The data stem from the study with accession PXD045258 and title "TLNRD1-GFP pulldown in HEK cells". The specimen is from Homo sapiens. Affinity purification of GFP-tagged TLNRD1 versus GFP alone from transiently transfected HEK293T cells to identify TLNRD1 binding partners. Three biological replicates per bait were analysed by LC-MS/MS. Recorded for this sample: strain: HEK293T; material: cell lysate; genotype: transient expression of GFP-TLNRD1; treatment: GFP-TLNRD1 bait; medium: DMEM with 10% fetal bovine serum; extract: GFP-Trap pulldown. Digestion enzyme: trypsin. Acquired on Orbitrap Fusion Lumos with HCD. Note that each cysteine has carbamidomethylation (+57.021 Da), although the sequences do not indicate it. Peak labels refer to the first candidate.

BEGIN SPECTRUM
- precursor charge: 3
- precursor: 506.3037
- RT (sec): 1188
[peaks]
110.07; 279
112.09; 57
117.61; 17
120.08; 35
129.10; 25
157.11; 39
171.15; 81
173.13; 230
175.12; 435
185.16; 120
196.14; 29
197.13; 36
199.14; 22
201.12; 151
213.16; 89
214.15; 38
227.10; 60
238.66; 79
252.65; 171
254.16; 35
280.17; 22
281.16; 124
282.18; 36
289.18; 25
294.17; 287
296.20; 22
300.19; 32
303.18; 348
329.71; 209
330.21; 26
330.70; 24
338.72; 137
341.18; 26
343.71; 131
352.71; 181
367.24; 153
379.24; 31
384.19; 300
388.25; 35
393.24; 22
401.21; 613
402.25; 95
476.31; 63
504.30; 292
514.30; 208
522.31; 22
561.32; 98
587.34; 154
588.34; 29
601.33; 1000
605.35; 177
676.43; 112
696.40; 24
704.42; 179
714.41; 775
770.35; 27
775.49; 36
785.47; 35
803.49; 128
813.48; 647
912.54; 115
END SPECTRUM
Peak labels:
m/z 175.12: y1+
m/z 401.21: y3+
m/z 514.30: y4+
m/z 601.33: y5+
m/z 714.41: y6+
m/z 813.48: y7+
m/z 912.54: y8+
m/z 254.16: b2+
m/z 367.24: b3+
m/z 504.30: b4+
m/z 252.65: b4++
m/z 605.35: b5+
m/z 303.18: b5++
m/z 704.42: b6+
m/z 352.71: b6++
m/z 803.49: b7+
m/z 402.25: b7++
m/z 157.11: y1-H2O+
m/z 384.19: y3-NH3+
m/z 696.40: y6-H2O+
m/z 587.34: b5-H2O+
m/z 294.17: b5-H2O++
m/z 343.71: b6-H2O++
m/z 785.47: b7-H2O+
m/z 393.24: b7-H2O++
m/z 476.31: a4+
m/z 676.43: a6+
m/z 775.49: a7+
m/z 171.15: VV-CO internal
m/z 173.13: TV-CO internal
m/z 185.16: VL-CO internal
m/z 199.14: VV internal
m/z 201.12: TV internal
m/z 213.16: VL internal
m/z 227.10: PE internal
m/z 282.18: TVV-H2O internal
m/z 300.19: TVV internal
m/z 110.07: imm. H
m/z 112.09: imm. R-NH3
Best match: RPLHTVVLSLPER, 0.99
Mods: none; Elemental formula: C68H117N21O18; Error: +0.5 ppm; Intensity explained: 88%; Bonds covered: 10 of 12; Protein match: Cerebral cavernous malformations 2 protein (CCM2, Q9BSQ5); Protein positions: 40-52; Taxon: Homo sapiens; Residues the ladder does not order: R1-P2, P11-E12